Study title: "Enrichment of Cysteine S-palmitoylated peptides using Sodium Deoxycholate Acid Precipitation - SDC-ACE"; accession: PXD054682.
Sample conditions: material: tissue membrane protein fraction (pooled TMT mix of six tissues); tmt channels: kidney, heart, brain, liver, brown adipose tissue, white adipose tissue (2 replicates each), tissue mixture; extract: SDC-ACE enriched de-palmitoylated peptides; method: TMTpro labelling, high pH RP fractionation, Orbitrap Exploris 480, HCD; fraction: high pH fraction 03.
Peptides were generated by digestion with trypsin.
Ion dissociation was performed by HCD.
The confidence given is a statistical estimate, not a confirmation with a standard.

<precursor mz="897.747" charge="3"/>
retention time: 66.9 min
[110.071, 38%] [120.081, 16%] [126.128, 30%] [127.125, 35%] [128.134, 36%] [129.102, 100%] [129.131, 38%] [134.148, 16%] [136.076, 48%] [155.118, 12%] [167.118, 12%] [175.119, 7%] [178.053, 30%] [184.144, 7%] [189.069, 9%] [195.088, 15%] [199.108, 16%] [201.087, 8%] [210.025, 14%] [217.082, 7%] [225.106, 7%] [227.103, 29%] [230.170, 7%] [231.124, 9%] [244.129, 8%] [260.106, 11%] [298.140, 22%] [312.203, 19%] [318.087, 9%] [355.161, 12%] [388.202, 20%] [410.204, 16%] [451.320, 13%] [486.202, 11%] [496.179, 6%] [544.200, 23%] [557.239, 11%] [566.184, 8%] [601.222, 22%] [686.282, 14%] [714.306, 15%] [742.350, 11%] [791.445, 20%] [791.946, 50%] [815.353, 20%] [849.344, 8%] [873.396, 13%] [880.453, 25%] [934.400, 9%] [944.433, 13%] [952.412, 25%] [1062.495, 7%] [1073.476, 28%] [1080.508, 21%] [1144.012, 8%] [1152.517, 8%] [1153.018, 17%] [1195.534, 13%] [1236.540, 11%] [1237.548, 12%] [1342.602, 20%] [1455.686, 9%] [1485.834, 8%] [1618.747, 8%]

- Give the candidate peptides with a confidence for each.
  {"KMGAPEAGMAEYLFDKHTLGHGDES": "99%"}

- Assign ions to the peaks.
  110.071: immonium H
120.081: immonium F
136.076: immonium Y
217.082: y2-H2O+
260.106: internal-MGA
298.140: internal-APE
355.161: internal-GAPE
388.202: b4+
486.202: internal-PEAGM
544.200: y5+
557.239: internal-PEAGMA
601.222: y6+
714.306: y7+
742.350: b8+
815.353: y8+
873.396: b9+
934.400: y9-H2O+
944.433: b10+
952.412: y9+
1062.495: y10-H2O+
1073.476: b11+
1080.508: y10+
1144.012: y21-NH3++
1152.517: y21++
1153.018: y21++ M+1
1195.534: y11+
1236.540: b12+
1237.548: b12+ M+1
1342.602: y12+
1455.686: y13+
1618.747: y14+

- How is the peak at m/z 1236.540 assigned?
  That peak, m/z 1236.540, is b12+: the first 12 residues (KMGAPEAGMAEY), charge 1+.